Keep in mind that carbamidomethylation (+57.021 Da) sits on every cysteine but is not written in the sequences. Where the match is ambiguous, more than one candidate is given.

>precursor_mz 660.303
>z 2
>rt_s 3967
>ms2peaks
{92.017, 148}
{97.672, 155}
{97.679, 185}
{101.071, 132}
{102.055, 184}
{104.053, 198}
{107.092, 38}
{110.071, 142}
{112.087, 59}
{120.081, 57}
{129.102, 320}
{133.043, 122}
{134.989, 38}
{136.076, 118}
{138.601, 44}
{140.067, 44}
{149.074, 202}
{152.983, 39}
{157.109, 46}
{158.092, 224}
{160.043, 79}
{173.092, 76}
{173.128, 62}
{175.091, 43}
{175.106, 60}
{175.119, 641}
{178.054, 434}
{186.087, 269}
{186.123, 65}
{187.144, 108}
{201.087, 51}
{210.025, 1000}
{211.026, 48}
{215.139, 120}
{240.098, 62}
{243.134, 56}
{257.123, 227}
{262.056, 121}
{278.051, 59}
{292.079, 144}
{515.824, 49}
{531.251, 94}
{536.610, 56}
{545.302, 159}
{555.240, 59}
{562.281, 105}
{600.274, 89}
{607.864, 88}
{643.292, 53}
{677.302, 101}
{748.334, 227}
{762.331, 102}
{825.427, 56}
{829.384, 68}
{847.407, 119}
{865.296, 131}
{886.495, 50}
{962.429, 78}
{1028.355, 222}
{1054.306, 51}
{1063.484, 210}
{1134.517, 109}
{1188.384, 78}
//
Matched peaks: 175.119 y1 +R, 562.281 y5, 677.302 y6 +D, 748.334 y7 +A, 847.407 y8 +V, 962.429 y9 +D, 1063.484 y10 +T, 1134.517 y11 +A, 186.087 b2 +NA, 257.123 b3 +A, 643.292 b7, 157.109 y1-H2O, 829.384 y8-H2O, 240.098 b3-NH3, 555.240 b6-NH3, 158.092 a2, 112.087 imm(R-NH3), 133.043 imm(C(cam))
Assignment: NAATDVADVCAGR (99%)
Mods: only the fixed ones
Cleavages seen: 8 of 12
Organism: Leishmania tarentolae
Order not fixed by the main ion series: N1-A2, V9-G12

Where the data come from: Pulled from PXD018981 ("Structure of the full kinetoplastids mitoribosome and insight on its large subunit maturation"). The study's record names Leishmania tarentolae and Trypanosoma cruzi cruzi. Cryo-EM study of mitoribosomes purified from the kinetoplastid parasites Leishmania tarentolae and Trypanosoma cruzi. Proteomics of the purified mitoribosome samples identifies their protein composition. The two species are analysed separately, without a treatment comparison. Digestion enzyme: trypsin. How were the spectra acquired? On Q Exactive, using HCD.